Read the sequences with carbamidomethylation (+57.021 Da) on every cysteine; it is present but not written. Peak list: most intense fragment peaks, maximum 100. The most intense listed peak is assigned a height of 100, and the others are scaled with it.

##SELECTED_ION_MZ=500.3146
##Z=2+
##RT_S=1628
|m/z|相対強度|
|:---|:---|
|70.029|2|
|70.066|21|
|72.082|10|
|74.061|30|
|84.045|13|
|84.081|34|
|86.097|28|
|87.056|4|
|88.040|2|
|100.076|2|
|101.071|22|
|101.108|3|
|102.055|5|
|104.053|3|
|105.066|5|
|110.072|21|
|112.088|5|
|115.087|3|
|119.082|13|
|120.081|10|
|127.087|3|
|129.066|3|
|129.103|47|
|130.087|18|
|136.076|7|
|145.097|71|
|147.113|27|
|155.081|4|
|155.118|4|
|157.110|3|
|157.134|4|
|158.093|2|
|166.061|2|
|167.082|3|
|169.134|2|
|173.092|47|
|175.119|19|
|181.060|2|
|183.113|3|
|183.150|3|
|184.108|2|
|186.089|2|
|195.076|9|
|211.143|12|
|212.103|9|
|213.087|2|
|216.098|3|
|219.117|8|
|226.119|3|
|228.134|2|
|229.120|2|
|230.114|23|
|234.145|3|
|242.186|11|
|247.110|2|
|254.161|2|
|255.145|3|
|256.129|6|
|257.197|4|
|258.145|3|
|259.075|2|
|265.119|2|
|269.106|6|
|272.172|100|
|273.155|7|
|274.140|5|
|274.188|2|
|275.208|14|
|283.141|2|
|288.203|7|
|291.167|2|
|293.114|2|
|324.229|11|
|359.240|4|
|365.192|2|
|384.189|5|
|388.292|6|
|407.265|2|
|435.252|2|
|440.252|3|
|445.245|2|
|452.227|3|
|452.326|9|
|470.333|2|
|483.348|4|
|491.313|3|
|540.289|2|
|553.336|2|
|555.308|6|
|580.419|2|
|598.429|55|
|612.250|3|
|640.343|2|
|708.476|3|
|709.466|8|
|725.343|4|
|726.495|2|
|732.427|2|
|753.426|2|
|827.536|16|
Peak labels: 145.10 a2 | 598.43 y5 | 129.10 y1-18 | 173.09 b2 | 84.08 imm K-17 | 74.06 a1 | 86.10 imm L/I | 147.11 y1 | 101.07 imm Q | 70.07 imm P | 130.09 y1-17 | 827.54 y7 | 275.21 y2 | 84.05 imm Q-17 | 324.23 int. PLL | 452.33 int. PLLK | 709.47 y6-17 | 256.13 b3-18 | 388.29 y3 | 274.14 b3 | 384.19 b4-18 | 155.08 b2-18 | 257.20 y2-18 | 491.31 p-18^2 | 440.25 int. TQPL | 101.11 imm K | 726.50 y6
Proposed sequence: TATQPLLKK
Match probability: 0.99
Molecular formula: C45H82N12O13; Theoretical neutral mass: 998.6124 Da; Precursor error: +2.2 ppm; Intensity explained: 54%; Protein: Solute carrier family 12 member 2 (SLC12A2, P55011); Location: 984-992; Organism: Homo sapiens; Measured neutral mass: 998.615 Da

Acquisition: The origin of the sample is Homo sapiens. Recorded for this sample: material: cell line; strain: OVCAR5. The proteins had been digested by trypsin. Fragmented using HCD.